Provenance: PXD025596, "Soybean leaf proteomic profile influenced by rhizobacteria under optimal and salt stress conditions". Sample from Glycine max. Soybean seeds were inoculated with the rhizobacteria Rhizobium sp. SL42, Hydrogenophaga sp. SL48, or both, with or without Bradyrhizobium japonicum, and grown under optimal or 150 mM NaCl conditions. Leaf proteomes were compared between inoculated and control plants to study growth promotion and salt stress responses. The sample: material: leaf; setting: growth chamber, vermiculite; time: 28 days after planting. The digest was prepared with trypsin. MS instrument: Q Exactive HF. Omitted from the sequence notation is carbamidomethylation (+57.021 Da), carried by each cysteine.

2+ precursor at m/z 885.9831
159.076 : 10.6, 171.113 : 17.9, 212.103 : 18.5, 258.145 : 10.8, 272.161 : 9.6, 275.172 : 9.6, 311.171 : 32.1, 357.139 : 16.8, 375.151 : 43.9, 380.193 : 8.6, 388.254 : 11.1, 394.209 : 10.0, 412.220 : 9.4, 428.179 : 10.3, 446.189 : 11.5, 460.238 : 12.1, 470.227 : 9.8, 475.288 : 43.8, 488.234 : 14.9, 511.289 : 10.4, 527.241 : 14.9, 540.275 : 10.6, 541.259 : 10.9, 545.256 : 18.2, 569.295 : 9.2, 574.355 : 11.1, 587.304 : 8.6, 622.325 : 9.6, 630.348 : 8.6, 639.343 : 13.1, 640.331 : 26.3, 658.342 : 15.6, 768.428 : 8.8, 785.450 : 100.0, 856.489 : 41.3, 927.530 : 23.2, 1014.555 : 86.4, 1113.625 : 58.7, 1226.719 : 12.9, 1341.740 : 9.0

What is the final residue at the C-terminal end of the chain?
K, that is, lysine.

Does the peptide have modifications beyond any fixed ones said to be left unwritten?
No reportable modification.

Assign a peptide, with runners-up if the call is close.
VATGTDIVSAAPNVSLQK
How sure: 0.99

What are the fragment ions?
159.08: int TG, 171.11: b(2), 212.10: int PN, 258.15: y(2)-NH3, 272.16: b(3), 275.17: y(2), 311.17: b(4)-H2O, 375.15: int TGTD, 388.25: y(3), 412.22: b(5)-H2O, 475.29: y(4), 511.29: int PNVSL, 527.24: b(6)-H2O, 545.26: b(6), 574.36: y(5), 630.35: a(7), 639.34: int PNVSLQ, 640.33: b(7)-H2O, 658.34: b(7), 768.43: y(7)-NH3, 785.45: y(7), 856.49: y(8), 927.53: y(9), 1014.56: y(10), 1113.63: y(11), 1226.72: y(12), 1341.74: y(13)

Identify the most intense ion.
The peak at m/z 785.450 belongs to y(7), i.e. the last 7 residues (PNVSLQK), charge 1+.

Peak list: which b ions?
b2, b3, b6 and b7.

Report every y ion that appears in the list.
y2, y3, y4, y5, y7, y8, y9, y10, y11, y12 and y13.